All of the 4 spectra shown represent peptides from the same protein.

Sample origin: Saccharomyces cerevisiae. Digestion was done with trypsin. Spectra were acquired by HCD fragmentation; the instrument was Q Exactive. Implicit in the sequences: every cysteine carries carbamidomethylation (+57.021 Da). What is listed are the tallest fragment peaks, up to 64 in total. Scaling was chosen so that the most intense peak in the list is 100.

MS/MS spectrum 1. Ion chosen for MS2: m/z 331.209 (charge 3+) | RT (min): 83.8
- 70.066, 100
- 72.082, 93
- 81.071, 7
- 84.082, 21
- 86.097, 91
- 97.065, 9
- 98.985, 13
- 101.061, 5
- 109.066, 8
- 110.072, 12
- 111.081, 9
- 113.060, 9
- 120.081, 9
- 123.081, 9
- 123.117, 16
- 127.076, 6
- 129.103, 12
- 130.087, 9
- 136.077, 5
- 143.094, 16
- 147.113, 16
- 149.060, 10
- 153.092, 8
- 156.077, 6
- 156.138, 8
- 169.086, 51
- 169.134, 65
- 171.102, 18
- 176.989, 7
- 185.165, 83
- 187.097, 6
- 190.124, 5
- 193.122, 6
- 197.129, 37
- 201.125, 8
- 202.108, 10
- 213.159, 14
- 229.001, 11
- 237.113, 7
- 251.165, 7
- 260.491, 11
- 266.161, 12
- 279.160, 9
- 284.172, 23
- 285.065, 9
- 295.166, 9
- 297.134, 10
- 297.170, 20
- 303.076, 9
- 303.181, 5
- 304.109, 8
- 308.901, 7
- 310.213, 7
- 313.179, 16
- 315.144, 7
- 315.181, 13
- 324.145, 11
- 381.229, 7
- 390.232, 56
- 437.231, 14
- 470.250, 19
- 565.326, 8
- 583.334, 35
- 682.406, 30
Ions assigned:
147.113 y1+ +K
284.172 y2+ +H
470.250 y3+ +W
583.334 y4+ +I
682.406 y5+ +V
390.232 y6++ +P
260.491 y6+++
213.159 b2+ +VL
310.213 b3+ +P
129.103 y1-H2O+
130.087 y1-NH3+
266.161 y2-H2O+
565.326 y4-H2O+
185.165 a2+
169.134 int. PV-CO
197.129 int. PV
324.145 int. WH
437.231 int. IWH
70.066 immonium P
72.082 immonium V
84.082 immonium K-NH3
86.097 immonium L/I
110.072 immonium H
Putative peptide: VLPVIWHK, 0.99

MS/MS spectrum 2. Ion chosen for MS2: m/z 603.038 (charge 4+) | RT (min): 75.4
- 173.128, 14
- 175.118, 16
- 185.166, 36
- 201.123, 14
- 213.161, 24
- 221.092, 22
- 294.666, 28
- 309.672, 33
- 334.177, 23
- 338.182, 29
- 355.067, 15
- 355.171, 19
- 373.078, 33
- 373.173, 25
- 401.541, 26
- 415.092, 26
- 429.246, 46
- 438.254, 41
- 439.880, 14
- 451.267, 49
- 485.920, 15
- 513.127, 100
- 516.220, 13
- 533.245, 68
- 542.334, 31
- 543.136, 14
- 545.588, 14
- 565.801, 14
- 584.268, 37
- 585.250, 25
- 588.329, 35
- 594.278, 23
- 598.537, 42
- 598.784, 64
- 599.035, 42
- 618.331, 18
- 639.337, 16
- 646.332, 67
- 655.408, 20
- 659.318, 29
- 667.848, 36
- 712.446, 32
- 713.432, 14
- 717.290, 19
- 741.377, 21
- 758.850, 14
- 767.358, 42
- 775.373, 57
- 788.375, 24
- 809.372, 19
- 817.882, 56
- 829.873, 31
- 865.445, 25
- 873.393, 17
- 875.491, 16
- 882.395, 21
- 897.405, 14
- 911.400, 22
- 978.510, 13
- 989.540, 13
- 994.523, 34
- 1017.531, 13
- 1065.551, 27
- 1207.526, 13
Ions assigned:
175.118 y1+ +R
338.182 y2+ +Y
451.267 y3+ +I
588.329 y4+ +H
294.666 y4++
865.445 y6+ +NY
978.510 y7+ +L
1065.551 y8+ +S
401.541 y9+++ +H
659.318 y10++ +D
439.880 y10+++
767.358 y12++ +SE
817.882 y13++ +T
545.588 y13+++
882.395 y14++ +E
533.245 b4+
646.332 b5+ +I
775.373 b6+ +E
1207.526 b10+
829.873 b14++
911.400 b15++ +Y
758.850 y12-NH3++
809.372 y13-NH3++
873.393 y14-H2O++
516.220 b4-NH3+
618.331 a5+
598.537 p-H2O++++
598.784 p-NH3++++
173.128 int. SL-CO
201.123 int. SL
599.035 p-NH3++++ isotope
Putative peptide: FRDNIETSEDHSLNYHIYR, 0.99

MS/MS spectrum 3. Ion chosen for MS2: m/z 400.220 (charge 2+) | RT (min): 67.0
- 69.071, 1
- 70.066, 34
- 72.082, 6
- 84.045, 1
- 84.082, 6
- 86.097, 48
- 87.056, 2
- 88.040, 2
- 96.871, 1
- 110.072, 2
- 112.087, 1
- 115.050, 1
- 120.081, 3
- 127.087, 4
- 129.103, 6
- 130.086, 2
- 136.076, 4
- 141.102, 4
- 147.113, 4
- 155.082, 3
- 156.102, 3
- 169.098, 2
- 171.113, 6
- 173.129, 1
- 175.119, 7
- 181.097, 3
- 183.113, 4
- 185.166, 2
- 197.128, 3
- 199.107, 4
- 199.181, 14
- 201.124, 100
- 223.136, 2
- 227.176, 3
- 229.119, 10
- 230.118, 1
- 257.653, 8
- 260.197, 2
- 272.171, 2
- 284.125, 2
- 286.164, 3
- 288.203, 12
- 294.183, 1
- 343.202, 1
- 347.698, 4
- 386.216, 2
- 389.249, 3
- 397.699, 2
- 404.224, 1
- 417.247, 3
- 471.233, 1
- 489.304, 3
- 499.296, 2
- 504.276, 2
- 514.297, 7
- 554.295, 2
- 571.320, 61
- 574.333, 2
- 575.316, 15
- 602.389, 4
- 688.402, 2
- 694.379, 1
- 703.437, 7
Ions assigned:
175.119 y1+ +R
288.203 y2+ +I
417.247 y3+ +E
514.297 y4+ +P
257.653 y4++
571.320 y5+ +G
286.164 y5++
229.119 b2+ +DI
554.295 y5-NH3+
88.040 a1+
201.124 a2+
127.087 int. GP-CO
155.082 int. GP
171.113 int. IG
284.125 int. GPE
70.066 immonium P
84.045 immonium E-H2O
86.097 immonium L/I
112.087 immonium R-NH3
Putative peptide: DIGPEIR, 0.95

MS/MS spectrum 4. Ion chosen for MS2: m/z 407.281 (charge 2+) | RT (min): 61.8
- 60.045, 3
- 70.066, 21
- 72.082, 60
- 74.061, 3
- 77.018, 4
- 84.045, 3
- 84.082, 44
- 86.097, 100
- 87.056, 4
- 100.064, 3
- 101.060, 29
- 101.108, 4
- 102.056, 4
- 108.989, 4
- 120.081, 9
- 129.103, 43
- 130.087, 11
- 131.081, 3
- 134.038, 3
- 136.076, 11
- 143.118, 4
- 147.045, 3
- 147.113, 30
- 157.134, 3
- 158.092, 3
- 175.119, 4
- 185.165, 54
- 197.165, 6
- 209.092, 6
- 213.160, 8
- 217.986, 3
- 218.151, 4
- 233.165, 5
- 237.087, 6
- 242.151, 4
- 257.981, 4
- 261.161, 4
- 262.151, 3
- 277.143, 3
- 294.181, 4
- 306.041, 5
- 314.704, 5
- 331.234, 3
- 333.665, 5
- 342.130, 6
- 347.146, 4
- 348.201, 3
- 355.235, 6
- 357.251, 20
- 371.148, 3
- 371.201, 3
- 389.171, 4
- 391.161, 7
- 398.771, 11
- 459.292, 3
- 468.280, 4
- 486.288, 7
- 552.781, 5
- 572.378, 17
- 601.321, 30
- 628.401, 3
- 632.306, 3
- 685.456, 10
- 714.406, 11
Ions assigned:
147.113 y1+ +K
218.151 y2+ +A
331.234 y3+ +L
459.292 y4+ +Q
572.378 y5+ +L
685.456 y6+ +I
129.103 y1-H2O+
130.087 y1-NH3+
233.165 b4-H2O++
101.108 a1+
398.771 p-NH3++
355.235 int. ILQ
84.045 immonium Q-NH3
84.082 immonium K-NH3
86.097 immonium L/I
Putative peptide: KILQLAK, 0.99

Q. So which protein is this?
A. Essential nuclear protein 1 (ENP1, P38333).

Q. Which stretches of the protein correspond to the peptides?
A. KILQLAK (61-67), FRDNIETSEDHSLNYHIYR (287-305), VLPVIWHK (412-419), DIGPEIR (451-457).

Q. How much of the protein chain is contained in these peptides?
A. 41 of 483 residues covered (8%).